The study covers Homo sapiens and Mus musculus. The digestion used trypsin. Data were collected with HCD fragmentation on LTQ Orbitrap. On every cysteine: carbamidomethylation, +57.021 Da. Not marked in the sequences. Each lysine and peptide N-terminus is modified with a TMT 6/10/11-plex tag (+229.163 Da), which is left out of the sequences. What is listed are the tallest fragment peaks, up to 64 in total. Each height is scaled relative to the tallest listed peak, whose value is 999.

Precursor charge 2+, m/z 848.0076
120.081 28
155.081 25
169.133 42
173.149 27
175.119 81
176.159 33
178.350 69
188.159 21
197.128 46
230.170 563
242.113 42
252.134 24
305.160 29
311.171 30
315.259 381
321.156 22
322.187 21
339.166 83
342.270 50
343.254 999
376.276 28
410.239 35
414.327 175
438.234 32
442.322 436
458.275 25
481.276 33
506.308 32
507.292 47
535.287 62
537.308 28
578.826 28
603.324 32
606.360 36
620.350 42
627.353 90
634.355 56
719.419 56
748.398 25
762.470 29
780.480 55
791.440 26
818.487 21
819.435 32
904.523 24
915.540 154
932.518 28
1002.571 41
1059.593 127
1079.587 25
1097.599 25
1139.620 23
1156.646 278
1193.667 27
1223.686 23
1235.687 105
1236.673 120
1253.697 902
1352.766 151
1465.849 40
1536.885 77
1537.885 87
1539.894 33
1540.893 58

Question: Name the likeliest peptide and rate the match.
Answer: LVPPGSPVVNALFR - very strong

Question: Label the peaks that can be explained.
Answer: imm. F 120.081 | int. PG 155.081 | int. VP-CO 169.133 | y1 175.119 | int. VP 197.128 | whole tag 230.170 | int. PGS 242.113 | int. PPG 252.134 | y2-NH3 305.160 | a1 315.259 | y2 322.187 | int. PPGS 339.166 | b1 343.254 | int. PVVN 410.239 | a2 414.327 | int. PGSPV 438.234 | b2 442.322 | y8^2 458.275 | int. PVVNA 481.276 | y4 506.308 | int. PPGSPV 535.287 | y11^2 578.826 | y5-NH3 603.324 | y5 620.350 | y12^2 627.353 | y6 719.419 | b6-H2O 762.470 | b6 780.480 | y7 818.487 | y8 915.540 | y9 1002.571 | y10 1059.593 | y11-NH3 1139.620 | y11 1156.646 | y12-H2O 1235.687 | y12-NH3 1236.673 | y12 1253.697 | y13 1352.766

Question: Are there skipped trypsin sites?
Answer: Count: 0.